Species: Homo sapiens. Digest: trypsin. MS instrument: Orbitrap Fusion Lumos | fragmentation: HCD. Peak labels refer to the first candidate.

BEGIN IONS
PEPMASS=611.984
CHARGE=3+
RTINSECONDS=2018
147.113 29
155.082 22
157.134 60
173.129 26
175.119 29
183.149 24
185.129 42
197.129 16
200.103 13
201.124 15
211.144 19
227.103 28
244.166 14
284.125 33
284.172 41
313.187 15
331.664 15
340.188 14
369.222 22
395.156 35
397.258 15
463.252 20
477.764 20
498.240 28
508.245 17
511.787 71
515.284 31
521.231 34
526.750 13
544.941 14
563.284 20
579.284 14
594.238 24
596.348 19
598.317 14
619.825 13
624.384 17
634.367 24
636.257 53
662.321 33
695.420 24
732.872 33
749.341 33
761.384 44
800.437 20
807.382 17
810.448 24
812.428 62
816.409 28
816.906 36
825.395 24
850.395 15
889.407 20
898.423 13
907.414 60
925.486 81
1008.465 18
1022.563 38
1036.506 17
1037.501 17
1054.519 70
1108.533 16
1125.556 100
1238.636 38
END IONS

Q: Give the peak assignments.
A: 147.113 [y1 +K], 284.172 [y2 +H], 397.258 [y3 +L], 624.384 [y5 +NL], 695.420 [y6 +A], 810.448 [y7 +D], 1054.519 [y9 +ED], 1125.556 [y10 +A], 563.284 [y10++], 1238.636 [y11 +L], 619.825 [y11++], 732.872 [y13++ +PE], 761.384 [y14++ +G], 185.129 [b2 +LA], 313.187 [b3 +Q], 1036.506 [y9-H2O], 1037.501 [y9-NH3], 1108.533 [y10-NH3], 816.409 [y15-H2O++], 816.906 [y15-NH3++], 579.284 [b6-NH3], 157.134 [a2], 155.082 [internal-GP], 200.103 [internal-AQ], 227.103 [internal-PE], 284.125 [internal-GPE], 340.188 [internal-PEL]

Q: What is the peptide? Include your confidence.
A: LAQGPELAEDDANLLHK
Match confidence: 0.99

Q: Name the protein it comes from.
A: Actin-binding protein WASF1 (WASF1, Q92558), residues 207 to 223.

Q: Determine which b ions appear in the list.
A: b2 and b3.

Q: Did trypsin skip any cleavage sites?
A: None present.

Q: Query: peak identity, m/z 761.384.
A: Ion: y14++. m/z: 761.384. Corresponds to the last 14 residues (GPELAEDDANLLHK), charge 2+.